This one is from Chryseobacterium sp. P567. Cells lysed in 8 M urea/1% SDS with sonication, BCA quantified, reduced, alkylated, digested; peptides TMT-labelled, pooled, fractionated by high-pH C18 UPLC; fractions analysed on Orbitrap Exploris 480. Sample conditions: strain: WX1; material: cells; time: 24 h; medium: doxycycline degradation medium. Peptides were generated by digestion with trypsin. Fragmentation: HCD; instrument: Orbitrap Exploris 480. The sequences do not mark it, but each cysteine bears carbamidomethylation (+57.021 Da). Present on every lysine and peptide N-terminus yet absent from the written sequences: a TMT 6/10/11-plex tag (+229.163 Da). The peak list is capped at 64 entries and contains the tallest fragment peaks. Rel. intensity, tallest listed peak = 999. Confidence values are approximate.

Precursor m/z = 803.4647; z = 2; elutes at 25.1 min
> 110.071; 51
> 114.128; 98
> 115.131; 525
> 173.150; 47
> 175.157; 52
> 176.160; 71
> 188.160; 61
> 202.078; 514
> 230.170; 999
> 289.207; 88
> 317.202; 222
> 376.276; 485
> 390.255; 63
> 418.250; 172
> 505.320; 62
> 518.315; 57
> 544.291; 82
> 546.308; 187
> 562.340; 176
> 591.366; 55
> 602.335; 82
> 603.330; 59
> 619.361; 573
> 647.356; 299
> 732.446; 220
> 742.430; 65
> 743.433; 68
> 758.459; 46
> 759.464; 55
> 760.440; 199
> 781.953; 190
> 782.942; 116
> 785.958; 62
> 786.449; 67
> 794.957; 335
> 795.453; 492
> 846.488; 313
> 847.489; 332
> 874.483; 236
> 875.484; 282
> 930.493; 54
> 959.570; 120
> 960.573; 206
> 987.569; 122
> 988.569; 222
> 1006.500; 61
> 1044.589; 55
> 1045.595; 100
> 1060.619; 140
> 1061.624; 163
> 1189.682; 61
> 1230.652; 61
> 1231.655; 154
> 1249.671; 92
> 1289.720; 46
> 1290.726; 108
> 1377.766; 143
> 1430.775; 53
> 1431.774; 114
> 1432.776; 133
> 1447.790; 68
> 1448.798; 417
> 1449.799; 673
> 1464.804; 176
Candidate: STQTINLGGEK - high
Modifications: only the fixed ones
Molecular formula: C63[13C]8H122N16[15N]2O23
Calculated mass: 1604.9139 Da
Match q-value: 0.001
From protein: L-serine dehydratase (EU348_16180, A0A411DQN2)
Protein positions: 94-104
Precursor neutral mass: 1604.915 Da
Stretches of unproven order: none
Ions assigned:
230.170 → cleaved tag
289.207 → a1+
317.202 → b1+
376.276 → y1+
390.255 → a2+
418.250 → b2+
505.320 → y2+
518.315 → a3+
546.308 → b3+
562.340 → y3+
602.335 → y4-NH3+
619.361 → y4+
647.356 → b4+
732.446 → y5+
742.430 → b5-H2O+
760.440 → b5+
794.957 → p-NH3++
795.453 → p-NH3++ M+1
846.488 → y6+
847.489 → y6+ M+1
874.483 → b6+
959.570 → y7+
987.569 → b7+
1044.589 → b8+
1060.619 → y8+
1061.624 → y8+ M+1
1230.652 → b10+
1289.720 → y10+